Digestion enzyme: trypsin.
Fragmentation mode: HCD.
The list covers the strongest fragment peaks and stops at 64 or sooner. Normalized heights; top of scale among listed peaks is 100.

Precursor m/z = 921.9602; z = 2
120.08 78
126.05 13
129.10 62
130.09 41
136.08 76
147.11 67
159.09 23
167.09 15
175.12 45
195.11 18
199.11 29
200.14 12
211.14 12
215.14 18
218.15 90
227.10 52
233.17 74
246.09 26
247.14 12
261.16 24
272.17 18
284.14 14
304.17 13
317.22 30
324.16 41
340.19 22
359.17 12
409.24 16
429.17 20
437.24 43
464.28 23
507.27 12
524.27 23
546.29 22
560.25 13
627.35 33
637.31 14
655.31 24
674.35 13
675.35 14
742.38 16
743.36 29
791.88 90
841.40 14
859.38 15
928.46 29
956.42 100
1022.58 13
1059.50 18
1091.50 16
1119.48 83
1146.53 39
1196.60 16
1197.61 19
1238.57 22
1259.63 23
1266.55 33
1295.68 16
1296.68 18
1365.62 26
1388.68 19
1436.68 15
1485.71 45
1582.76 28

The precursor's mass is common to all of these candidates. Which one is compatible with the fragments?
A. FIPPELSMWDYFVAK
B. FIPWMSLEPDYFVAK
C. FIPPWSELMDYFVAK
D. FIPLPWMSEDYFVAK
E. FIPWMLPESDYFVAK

Option A, FIPPELSMWDYFVAK.

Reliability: high
Peak identities: 147.11 y1 +K; 218.15 y2 +A; 317.22 y3 +V; 464.28 y4 +F; 627.35 y5 +Y; 742.38 y6 +D; 928.46 y7 +W; 1059.50 y8 +M; 1146.53 y9 +S; 1259.63 y10 +L; 1388.68 y11 +E; 1485.71 y12 +P; 743.36 y12^2; 1582.76 y13 +P; 791.88 y13^2; 261.16 b2 +FI; 129.10 y1-H2O; 130.09 y1-NH3; 200.14 y2-H2O; 233.17 a2; 195.11 int. PP; 199.11 int. PE-CO; 211.14 int. IP; 227.10 int. PE; 247.14 int. FV; 324.16 int. PPE; 340.19 int. PEL; 437.24 int. IPPE; 524.27 int. PPELS; 655.31 int. PPELSM; 120.08 Imm-F; 136.08 Imm-Y; 159.09 Imm-W